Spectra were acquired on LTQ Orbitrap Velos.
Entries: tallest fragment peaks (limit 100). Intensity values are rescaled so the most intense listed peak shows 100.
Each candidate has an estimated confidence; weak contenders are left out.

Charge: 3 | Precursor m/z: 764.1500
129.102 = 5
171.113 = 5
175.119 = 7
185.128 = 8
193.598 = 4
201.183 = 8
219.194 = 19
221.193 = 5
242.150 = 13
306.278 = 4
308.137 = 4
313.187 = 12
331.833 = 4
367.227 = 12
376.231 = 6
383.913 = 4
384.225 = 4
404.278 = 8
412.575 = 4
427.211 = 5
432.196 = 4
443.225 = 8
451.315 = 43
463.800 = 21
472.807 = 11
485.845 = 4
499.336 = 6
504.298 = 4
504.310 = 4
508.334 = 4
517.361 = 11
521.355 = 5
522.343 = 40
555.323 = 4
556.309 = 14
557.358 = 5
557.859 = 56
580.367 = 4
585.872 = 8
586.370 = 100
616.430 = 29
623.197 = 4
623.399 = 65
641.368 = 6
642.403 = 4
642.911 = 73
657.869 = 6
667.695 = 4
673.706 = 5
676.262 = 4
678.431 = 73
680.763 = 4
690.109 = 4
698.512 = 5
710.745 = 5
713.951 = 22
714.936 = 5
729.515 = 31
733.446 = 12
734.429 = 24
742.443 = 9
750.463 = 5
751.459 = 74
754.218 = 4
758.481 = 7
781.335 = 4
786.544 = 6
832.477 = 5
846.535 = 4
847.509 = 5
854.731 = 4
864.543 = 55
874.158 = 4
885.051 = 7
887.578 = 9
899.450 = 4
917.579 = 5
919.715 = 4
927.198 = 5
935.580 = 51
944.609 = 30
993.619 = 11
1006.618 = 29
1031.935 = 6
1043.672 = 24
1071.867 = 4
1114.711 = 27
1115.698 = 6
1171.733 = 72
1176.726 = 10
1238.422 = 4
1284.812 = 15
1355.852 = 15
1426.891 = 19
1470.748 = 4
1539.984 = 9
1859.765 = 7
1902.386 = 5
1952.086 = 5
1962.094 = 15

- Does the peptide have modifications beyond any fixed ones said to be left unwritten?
  Yes, report an iTRAQ 8-plex tag on the N-terminus and an iTRAQ 8-plex tag on K18.

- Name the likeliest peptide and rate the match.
  (+304.21)-VLVIGTGVAGLAAIQTAK(+304.21)
Reliability: 0.99

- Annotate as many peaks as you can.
    171.113 internal IG
  185.128 internal LA
  242.150 internal IQ
  313.187 internal AIQ
  367.227 y4-H2O 2+
  376.231 y4 2+
  384.225 internal AAIQ
  404.278 b1
  451.315 y1
  517.361 b2
  616.430 b3
  623.399 y3
  729.515 b4
  733.446 y4-H2O
  734.429 y4-NH3
  751.459 y4
  758.481 precursor-NH3 3+
  786.544 b5
  846.535 y5-H2O
  847.509 y5-NH3
  864.543 y5
  887.578 b6
  917.579 y6-H2O
  935.580 y6
  944.609 b7
  1006.618 y7
  1043.672 b8
  1114.711 b9
  1115.698 b9 13C
  1171.733 b10
  1176.726 y9
  1284.812 b11
  1355.852 b12
  1426.891 b13
  1539.984 b14

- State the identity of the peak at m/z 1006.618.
  You are looking at y7 at m/z 1006.618, which corresponds to the last 7 residues (AAIQTAK), charge 1+.

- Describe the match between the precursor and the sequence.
  By calculation the m/z is 764.1488, which means an error of +1.6 ppm.

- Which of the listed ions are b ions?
  b1, b2, b3, b4, b5, b6, b7, b8, b9, b10, b11, b12, b13 and b14.